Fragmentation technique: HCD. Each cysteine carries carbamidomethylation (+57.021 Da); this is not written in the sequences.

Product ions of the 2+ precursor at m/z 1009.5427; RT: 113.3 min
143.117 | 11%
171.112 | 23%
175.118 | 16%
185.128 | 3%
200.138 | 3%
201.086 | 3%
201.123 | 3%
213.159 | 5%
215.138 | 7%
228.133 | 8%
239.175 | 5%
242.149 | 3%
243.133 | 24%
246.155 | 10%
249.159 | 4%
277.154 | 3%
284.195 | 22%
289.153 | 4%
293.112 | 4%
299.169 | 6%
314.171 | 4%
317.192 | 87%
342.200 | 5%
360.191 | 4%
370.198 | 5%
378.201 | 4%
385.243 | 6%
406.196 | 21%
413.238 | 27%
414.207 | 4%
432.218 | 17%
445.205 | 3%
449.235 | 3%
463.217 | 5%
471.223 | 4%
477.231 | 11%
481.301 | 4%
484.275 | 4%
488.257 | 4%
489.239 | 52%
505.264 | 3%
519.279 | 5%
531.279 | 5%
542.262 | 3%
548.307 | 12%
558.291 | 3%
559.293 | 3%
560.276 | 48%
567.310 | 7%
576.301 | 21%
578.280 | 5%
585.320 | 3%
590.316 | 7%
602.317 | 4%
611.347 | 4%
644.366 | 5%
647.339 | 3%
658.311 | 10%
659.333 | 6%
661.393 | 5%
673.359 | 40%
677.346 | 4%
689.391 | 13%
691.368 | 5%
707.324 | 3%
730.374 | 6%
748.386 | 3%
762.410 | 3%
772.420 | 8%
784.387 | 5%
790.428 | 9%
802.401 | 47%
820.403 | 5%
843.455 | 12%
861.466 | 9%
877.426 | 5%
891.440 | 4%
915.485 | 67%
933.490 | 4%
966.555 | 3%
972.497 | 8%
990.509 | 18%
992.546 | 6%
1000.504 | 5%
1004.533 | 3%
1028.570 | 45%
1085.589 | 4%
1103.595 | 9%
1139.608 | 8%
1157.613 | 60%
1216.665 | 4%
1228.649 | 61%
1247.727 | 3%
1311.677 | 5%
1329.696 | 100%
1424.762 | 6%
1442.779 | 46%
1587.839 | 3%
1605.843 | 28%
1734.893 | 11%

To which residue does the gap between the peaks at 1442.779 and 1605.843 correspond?
Taking the difference yields 163.064, in agreement with tyrosine (Y), residue mass 163.063.

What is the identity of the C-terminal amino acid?
Arginine (R).

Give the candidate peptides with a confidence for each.
AVLEYLTAEILELAGN[+0.9840]AAR
How sure: high, 99%

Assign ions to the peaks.
y1 (175.118), y2 (246.155), y3 (317.192), y4 (432.218), y5 (489.239), y6 (560.276), y7 (673.359), y8 (802.401), y9 (915.485), y10 (1028.570), y11 (1157.613), y12 (1228.649), y13 (1329.696), y14 (1442.779), y15 (1605.843), y16 (1734.893), b2 (171.112), b3 (284.195), b4 (413.238), b5 (576.301), b6 (689.391), b7 (790.428), b8 (861.466), b9 (990.509), b10 (1103.595), y4-18 (414.207), y8-18 (784.387), y11-18 (1139.608), y13-18 (1311.677), y14-18 (1424.762), y15-18 (1587.839), b5-18 (558.291), b7-18 (772.420), b8-18 (843.455), b9-18 (972.497), b10-18 (1085.589), a2 (143.117), a4 (385.243), a5 (548.307), a6 (661.393), internal-LA (185.128), internal-AE (201.086), internal-VL (213.159), internal-LT (215.138), internal-LAG (242.149), internal-LE (243.133), internal-YL-28 (249.159), internal-YL (277.154), internal-EY (293.112), internal-AEI (314.171), internal-VLE (342.200), internal-YLT-18 (360.191), internal-YLT (378.201), internal-LEY (406.196), internal-YLTA (449.235), internal-VLEY (505.264), internal-LEYL (519.279)

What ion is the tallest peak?
The identity of the m/z 1329.696 peak is y13: the last 13 residues (TAEILELAGNAAR), charge 1+.

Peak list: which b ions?
b2, b3, b4, b5, b6, b7, b8, b9 and b10.

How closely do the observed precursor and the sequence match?
The calculated m/z comes out at 1009.5439, for an error of -1.2 ppm.